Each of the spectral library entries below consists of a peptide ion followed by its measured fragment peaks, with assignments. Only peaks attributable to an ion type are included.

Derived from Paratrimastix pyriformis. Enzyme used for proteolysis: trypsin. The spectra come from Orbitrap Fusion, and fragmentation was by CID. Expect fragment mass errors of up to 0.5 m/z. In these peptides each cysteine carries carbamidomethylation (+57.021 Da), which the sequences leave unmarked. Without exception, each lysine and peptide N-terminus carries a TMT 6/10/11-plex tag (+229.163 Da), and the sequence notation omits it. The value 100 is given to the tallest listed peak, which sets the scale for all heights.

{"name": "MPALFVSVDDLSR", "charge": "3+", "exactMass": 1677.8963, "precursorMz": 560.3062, "peaks": {"175.08": [6, "y1"], "262.17": [14, "y2"], "375.22": [7, "y3"], "488.41": [85, "b7^2"], "490.21": [20, "y4"], "491.32": [5, "y4 isotope"], "519.44": [16, "y9^2"], "528.73": [74, "b8-H2O^2"], "537.84": [29, "b8^2"], "554.36": [15, "precursor-H2O^3"], "605.25": [95, "y5"], "606.28": [27, "y5 isotope"], "642.34": [35, "b4"], "643.37": [14, "b4 isotope"], "704.30": [41, "y6"], "705.31": [16, "y6 isotope"], "709.70": [37, "b11^2"], "753.23": [32, "b12^2"], "773.36": [5, "y7-H2O"], "789.41": [60, "b5"], "790.42": [29, "b5 isotope"], "791.38": [100, "y7"], "792.41": [32, "y7 isotope"], "888.59": [13, "b6"], "889.52": [6, "b6 isotope"], "890.47": [14, "y8"], "891.42": [9, "y8 isotope"], "957.47": [8, "b7-H2O"], "958.53": [6, "b7-H2O isotope"]}}
Match confidence: 0.99

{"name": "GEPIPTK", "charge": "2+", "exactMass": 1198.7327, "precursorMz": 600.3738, "peaks": {"259.32": [2, "a1"], "287.33": [12, "b1"], "376.23": [14, "y1"], "388.30": [28, "a2"], "416.25": [100, "b2"], "417.16": [6, "b2 isotope"], "477.29": [3, "y2"], "513.23": [13, "b3"], "514.25": [2, "b3 isotope"], "556.31": [2, "y3-H2O"], "574.29": [91, "y3"], "575.41": [8, "y3 isotope"], "591.31": [18, "precursor-H2O^2"], "626.23": [39, "b4"], "627.30": [3, "b4 isotope"], "687.40": [4, "y4"], "766.40": [2, "y5-H2O"], "784.45": [88, "y5"], "806.40": [2, "b6-H2O"], "824.34": [5, "b6"], "895.45": [3, "y6-H2O"], "913.40": [3, "y6"]}}
Match confidence: 0.99

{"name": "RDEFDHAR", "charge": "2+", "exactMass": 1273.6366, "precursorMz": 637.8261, "peaks": {"383.24": [66, "y3"], "384.08": [7, "y3 isotope"], "386.35": [6, "b1"], "501.20": [17, "b2"], "550.70": [8, "b7^2"], "628.77": [89, "precursor-H2O^2"], "645.41": [4, "y5"], "774.20": [11, "y6"], "875.32": [8, "b5-NH3"], "889.37": [11, "y7"], "892.48": [100, "b5"], "893.67": [5, "b5 isotope"], "1100.54": [8, "b7"]}}
Match confidence: 0.99

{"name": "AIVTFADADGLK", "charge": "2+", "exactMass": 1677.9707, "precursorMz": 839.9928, "peaks": {"273.26": [6, "a1"], "301.26": [18, "b1"], "376.27": [21, "y1"], "386.23": [7, "a2"], "414.27": [32, "b2"], "415.21": [2, "b2 isotope"], "485.34": [4, "a3"], "489.30": [4, "y2"], "513.31": [31, "b3"], "546.28": [100, "y3"], "547.32": [9, "y3 isotope"], "596.38": [4, "b4-H2O"], "614.34": [21, "b4"], "615.31": [2, "b4 isotope"], "661.38": [9, "y4"], "714.51": [2, "y5-H2O"], "732.40": [57, "y5"], "743.33": [10, "b5-H2O"], "744.20": [1, "b5-H2O isotope"], "761.48": [21, "b5"], "762.67": [5, "b5 isotope"], "830.93": [19, "precursor-H2O^2"], "832.52": [10, "b6"], "847.44": [9, "y6"], "918.56": [25, "y7"], "947.70": [63, "b7"], "1018.58": [7, "b8"], "1065.61": [22, "y8"], "1066.73": [2, "y8 isotope"], "1133.81": [91, "b9"], "1148.75": [2, "y9-H2O"], "1166.79": [47, "y9"], "1190.67": [6, "b10"], "1265.78": [31, "y10"], "1275.77": [2, "a11"], "1303.90": [12, "b11"], "1378.97": [16, "y11"]}}
Match confidence: 0.99

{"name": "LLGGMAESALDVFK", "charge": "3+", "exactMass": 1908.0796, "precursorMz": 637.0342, "peaks": {"343.35": [2, "b1"], "376.21": [35, "y1"], "377.25": [7, "y1 isotope"], "521.43": [32, "b9-H2O^2"], "523.29": [80, "y2"], "524.33": [24, "y2 isotope"], "530.44": [21, "b9^2"], "587.09": [43, "b10^2"], "622.52": [12, "y3"], "644.78": [10, "b11^2"], "694.08": [100, "b12^2"], "701.38": [5, "b5"], "719.39": [3, "y4-H2O"], "737.39": [11, "y4"], "738.36": [5, "y4 isotope"], "767.77": [35, "b13^2"], "832.37": [2, "y5-H2O"], "901.40": [7, "b7"], "902.52": [4, "b7 isotope"], "1059.51": [5, "b9"], "1060.34": [3, "b9 isotope"], "1287.76": [4, "b11"], "1288.75": [3, "b11 isotope"]}}
Match confidence: 0.99